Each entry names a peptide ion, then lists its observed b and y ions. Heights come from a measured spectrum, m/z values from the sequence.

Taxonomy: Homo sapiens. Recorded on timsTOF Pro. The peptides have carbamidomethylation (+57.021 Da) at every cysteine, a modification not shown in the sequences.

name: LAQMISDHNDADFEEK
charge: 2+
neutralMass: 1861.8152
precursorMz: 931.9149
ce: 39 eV
msms:
- [276.1554, 40, "y(2)"]
- [313.1870, 31, "b(3)"]
- [444.2275, 100, "b(4)"]
- [552.2664, 42, "y(4)"]
- [557.3116, 44, "b(5)"]
- [644.3436, 7, "b(6)"]
- [738.3304, 19, "y(6)"]
- [759.3705, 29, "b(7)"]
- [853.3574, 58, "y(7)"]
- [967.4003, 52, "y(8)"]
- [1306.5182, 15, "y(11)"]

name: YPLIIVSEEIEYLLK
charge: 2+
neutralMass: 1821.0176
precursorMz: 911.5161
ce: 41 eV
msms:
- [261.1234, 73, "b(2)"]
- [374.2074, 100, "b(3)"]
- [487.2915, 40, "b(4)"]
- [600.3755, 29, "b(5)"]
- [665.3868, 40, "y(5)"]
- [699.4440, 26, "b(6)"]
- [1123.5881, 31, "y(9)"]

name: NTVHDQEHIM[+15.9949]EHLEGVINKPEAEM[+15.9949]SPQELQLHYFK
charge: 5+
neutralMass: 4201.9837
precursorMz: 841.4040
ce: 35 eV
msms:
- [457.2445, 67, "y(3)"]
- [537.7518, 40, "b(9)^2"]
- [594.3035, 39, "y(4)"]
- [603.3193, 38, "y(9)^2"]
- [651.8457, 15, "y(10)^2"]
- [707.3875, 45, "y(5)"]
- [824.3533, 26, "b(7)"]
- [835.4461, 18, "y(6)"]
- [893.8943, 41, "b(15)^2"]
- [943.4285, 37, "b(16)^2"]
- [948.5302, 22, "y(7)"]
- [981.9669, 100, "y(16)^2"]
- [999.9705, 34, "b(17)^2"]
- [1074.4963, 21, "b(9)"]

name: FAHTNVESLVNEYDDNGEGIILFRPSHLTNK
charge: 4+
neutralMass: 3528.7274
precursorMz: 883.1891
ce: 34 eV
msms:
- [356.1717, 77, "b(3)"]
- [362.2034, 39, "y(3)"]
- [400.1903, 23, "b(7)^2"]
- [443.7063, 37, "b(8)^2"]
- [457.2194, 38, "b(4)"]
- [475.2875, 6, "y(4)"]
- [500.2484, 42, "b(9)^2"]
- [549.7825, 79, "b(10)^2"]
- [550.3040, 3, "y(9)^2"]
- [571.2623, 22, "b(5)"]
- [606.8040, 67, "b(11)^2"]
- [606.8460, 7, "y(10)^2"]
- [612.3464, 8, "y(5)"]
- [663.3881, 17, "y(11)^2"]
- [670.3307, 28, "b(6)"]
- [671.3253, 100, "b(12)^2"]
- [699.3784, 25, "y(6)"]
- [719.9301, 14, "y(12)^2"]
- [748.4408, 24, "y(13)^2"]
- [752.8570, 28, "b(13)^2"]
- [796.4312, 26, "y(7)"]
- [799.3734, 48, "b(7)"]
- [810.3704, 23, "b(14)^2"]
- [812.9621, 23, "y(14)^2"]
- [841.4728, 57, "y(15)^2"]
- [867.8839, 41, "b(15)^2"]
- [886.4053, 68, "b(8)"]
- [898.4943, 38, "y(16)^2"]
- [924.9054, 16, "b(16)^2"]
- [952.5323, 3, "y(8)"]
- [953.4161, 24, "b(17)^2"]
- [956.0078, 55, "y(17)^2"]
- [999.4894, 68, "b(9)"]
- [1013.5212, 74, "y(18)^2"]
- [1017.9374, 13, "b(18)^2"]
- [1095.0529, 50, "y(19)^2"]
- [1098.5579, 30, "b(10)"]
- [1099.6007, 3, "y(9)"]
- [1102.9902, 26, "b(20)^2"]
- [1159.5322, 22, "b(21)^2"]
- [1159.5742, 26, "y(20)^2"]
- [1212.6007, 12, "b(11)"]
- [1212.6848, 7, "y(10)"]
- [1216.5957, 10, "y(21)^2"]
- [1266.1299, 16, "y(22)^2"]
- [1341.6433, 13, "b(12)"]